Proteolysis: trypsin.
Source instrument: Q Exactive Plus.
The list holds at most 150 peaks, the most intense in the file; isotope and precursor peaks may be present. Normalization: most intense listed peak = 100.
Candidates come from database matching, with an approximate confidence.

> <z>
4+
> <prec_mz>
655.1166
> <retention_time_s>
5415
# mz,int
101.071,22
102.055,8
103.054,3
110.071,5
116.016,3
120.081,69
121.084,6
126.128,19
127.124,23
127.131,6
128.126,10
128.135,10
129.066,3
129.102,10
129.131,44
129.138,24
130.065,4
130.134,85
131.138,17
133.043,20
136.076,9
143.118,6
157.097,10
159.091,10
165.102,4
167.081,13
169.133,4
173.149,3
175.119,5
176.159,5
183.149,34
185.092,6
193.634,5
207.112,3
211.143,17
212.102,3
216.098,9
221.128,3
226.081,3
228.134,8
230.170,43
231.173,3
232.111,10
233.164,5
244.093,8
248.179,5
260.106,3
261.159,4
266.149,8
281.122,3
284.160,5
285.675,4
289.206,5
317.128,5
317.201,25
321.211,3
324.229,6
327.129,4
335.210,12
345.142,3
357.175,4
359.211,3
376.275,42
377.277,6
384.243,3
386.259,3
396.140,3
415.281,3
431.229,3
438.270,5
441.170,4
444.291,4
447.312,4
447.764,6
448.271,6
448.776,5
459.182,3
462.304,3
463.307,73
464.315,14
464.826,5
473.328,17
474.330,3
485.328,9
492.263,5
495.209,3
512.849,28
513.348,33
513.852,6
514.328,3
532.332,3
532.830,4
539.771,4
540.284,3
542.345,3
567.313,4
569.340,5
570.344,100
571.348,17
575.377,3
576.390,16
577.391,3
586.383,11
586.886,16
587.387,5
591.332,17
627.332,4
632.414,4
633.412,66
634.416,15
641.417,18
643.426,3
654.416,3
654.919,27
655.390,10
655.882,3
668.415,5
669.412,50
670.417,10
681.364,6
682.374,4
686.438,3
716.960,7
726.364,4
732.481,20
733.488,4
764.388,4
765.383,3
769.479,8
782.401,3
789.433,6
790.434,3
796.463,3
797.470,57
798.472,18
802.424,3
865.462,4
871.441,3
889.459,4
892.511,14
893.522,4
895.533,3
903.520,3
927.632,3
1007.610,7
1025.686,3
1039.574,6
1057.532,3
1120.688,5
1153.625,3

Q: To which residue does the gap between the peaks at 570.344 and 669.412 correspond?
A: The residue mass of valine (V) is 99.068, which matches the gap of 99.068.

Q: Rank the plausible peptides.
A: (tmt)-SPVGVQPILNENTFC(cam)VGLSK(tmt) (0.99)

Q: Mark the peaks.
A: 101.07 Imm-Q, 102.06 Imm-E, 120.08 Imm-F, 121.08 Imm-F isotope, 126.13 reporter, 127.12 reporter, 127.13 reporter, 128.13 reporter, 128.14 reporter, 129.10 internal-VG-28, 129.13 reporter, 129.14 reporter, 130.13 reporter, 131.14 reporter, 133.04 Imm-C(cam), 157.10 internal-VG, 183.15 internal-PI-28, 211.14 internal-PI, 216.10 internal-NT, 226.08 internal-NE-18, 228.13 internal-VQ, 230.17 intact tag, 231.17 intact tag isotope, 232.11 internal-C(cam)V-28, 244.09 internal-NE, 260.11 internal-C(cam)V, 289.21 a1, 317.13 internal-C(cam)VG, 317.20 b1, 324.23 internal-PIL, 327.13 internal-ENT-18, 345.14 internal-ENT, 357.18 internal-LNE, 376.28 y1, 377.28 y1 isotope, 386.26 a2, 438.27 internal-VQPI, 459.18 internal-NENT, 463.31 y2, 485.33 a3, 542.35 a4, 567.31 internal-PILNE, 570.34 b4, 571.35 b4 isotope, 576.39 y3, 577.39 y3 isotope, 633.41 y4, 634.42 y4 isotope, 641.42 a5, 669.41 b5, 670.42 b5 isotope, 732.48 y5, 733.49 y5 isotope, 769.48 a6, 797.47 b6, 798.47 b6 isotope, 892.51 y6, 893.52 y6 isotope, 1007.61 b8, 1039.57 y7, 1120.69 b9

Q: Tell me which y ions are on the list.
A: y1, y2, y3, y4, y5, y6 and y7.

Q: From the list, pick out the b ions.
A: b1, b4, b5, b6, b8 and b9.

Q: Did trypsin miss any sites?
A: It has none.